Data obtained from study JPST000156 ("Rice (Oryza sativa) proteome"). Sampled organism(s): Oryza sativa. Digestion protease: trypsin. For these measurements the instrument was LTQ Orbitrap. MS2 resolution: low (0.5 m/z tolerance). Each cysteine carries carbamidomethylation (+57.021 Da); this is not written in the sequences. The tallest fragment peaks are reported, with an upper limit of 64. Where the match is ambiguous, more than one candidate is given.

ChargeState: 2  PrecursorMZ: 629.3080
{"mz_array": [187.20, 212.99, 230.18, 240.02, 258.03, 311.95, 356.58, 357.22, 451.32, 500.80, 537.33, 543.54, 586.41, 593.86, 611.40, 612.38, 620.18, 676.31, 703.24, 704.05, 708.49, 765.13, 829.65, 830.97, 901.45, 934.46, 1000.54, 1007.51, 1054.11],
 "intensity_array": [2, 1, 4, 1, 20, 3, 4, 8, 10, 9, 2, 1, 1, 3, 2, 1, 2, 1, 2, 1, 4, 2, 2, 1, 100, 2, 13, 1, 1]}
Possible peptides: {"AWVPQDDLEGK": "99%"}
PTMs: none
Chemical formula: C56H84N14O19
Theoretical neutral mass: 1256.6037 Da
Precursor mass error: -1.8 ppm
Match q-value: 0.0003
Observed mass: 1256.601 Da
Order not shown by the fragments: P4-K11
Assigned peaks: y8 901.45, y8++ 451.32, y9 1000.54, y9++ 500.80, y10++ 593.86, b2 258.03, b3 357.22, y2-NH3 187.20, a2 230.18